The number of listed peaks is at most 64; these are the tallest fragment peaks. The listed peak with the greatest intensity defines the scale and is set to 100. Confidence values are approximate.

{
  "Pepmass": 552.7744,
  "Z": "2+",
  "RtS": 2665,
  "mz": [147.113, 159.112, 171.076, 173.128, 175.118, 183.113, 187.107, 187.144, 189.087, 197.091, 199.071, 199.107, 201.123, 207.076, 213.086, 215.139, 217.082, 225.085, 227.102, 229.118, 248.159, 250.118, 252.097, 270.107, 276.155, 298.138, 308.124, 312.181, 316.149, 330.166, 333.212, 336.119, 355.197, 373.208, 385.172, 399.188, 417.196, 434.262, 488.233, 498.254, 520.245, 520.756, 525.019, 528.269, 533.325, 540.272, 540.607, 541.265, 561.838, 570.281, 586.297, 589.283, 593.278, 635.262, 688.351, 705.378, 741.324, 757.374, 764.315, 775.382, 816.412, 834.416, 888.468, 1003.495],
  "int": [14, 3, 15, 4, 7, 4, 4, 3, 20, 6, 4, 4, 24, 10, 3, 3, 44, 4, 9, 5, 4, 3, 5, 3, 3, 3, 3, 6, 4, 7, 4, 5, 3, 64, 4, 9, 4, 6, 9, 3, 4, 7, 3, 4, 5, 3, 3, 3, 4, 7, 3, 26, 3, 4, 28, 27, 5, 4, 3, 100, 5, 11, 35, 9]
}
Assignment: TDISVTDPEK, confident, 99%
Elemental formula: C46H77N11O20 | Intensity explained: 70% | Cleavages seen: 9 of 9 | From protein: U6 snRNA-associated Sm-like protein LSm2 (LSM2, Q9Y333) | Residues: 41-50 | Observed mass: 1103.534 Da
Annotation: [(775.382, "y7"), (373.208, "y3"), (217.082, "b2"), (888.468, "y8"), (688.351, "y6"), (589.283, "y5"), (201.123, "int. IS"), (189.087, "a2"), (147.113, "y1"), (488.233, "y4"), (399.188, "b4-H2O"), (227.102, "int. PE"), (1003.495, "y9"), (330.166, "b3"), (229.118, "int. DI"), (183.113, "int. IS-H2O"), (417.196, "b4"), (199.107, "int. PE-CO"), (199.071, "b2-H2O"), (757.374, "y7-H2O"), (173.128, "int. IS-CO"), (187.107, "int. SV"), (316.149, "int. DIS"), (498.254, "b5-H2O"), (213.086, "int. DP"), (355.197, "y3-H2O"), (298.138, "int. DIS-H2O"), (159.112, "int. SV-CO"), (276.155, "y2")]

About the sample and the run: The sample was obtained from Homo sapiens. The method of fragmentation was HCD.